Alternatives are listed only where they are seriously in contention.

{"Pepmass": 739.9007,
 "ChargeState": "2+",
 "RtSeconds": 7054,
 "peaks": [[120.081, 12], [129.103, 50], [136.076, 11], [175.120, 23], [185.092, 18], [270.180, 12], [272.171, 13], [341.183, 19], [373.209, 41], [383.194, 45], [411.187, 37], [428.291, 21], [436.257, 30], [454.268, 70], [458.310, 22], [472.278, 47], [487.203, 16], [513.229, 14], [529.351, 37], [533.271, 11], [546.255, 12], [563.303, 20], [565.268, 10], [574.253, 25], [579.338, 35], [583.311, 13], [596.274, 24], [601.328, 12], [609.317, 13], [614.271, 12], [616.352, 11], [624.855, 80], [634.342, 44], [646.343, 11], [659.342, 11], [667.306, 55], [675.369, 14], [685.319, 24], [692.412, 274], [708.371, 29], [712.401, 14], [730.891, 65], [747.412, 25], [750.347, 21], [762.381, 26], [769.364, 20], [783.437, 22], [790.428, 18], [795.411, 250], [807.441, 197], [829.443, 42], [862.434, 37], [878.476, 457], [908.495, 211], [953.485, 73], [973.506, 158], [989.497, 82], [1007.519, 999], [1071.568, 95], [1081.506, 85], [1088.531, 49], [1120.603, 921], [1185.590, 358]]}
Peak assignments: 136.076 [imm. Y]; 175.120 [y1]; 341.183 [b3-H2O]; 454.268 [b4-H2O]; 458.310 [y4]; 472.278 [b4]; 529.351 [y5]; 583.311 [b5-H2O]; 624.855 [y11 2+]; 692.412 [y6]; 730.891 [prec-H2O 2+]; 807.441 [y7]; 878.476 [y8]; 1007.519 [y9]; 1120.603 [y10]
Shortlist: {"ETKLEADYAGLLR": 0.99}
Mods: none; Chemical formula: C65H107N17O22; Calculated mass: 1477.7777 Da; Precursor mass error: +6.2 ppm; Share of listed intensity explained: 59%; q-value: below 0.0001; Taxon: Toxoplasma gondii; Neutral mass: 1477.787 Da

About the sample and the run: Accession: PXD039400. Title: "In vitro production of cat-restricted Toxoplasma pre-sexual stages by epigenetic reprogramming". The study's record names Homo sapiens and Toxoplasma gondii RH. Conditions of this sample: strain: RH AP2XII-1 mAID / AP2XI-2 mAID; material: infected human foreskin fibroblast cells; genotype: AP2XII-1 and AP2XI-2 conditional double knockdown (auxin-inducible degron); treatment: indole-3-acetic acid (AP2 depletion); time: 48 h; medium: DMEM with 10% fetal bovine serum. Protease: trypsin. Acquisition was done on Q Exactive HF.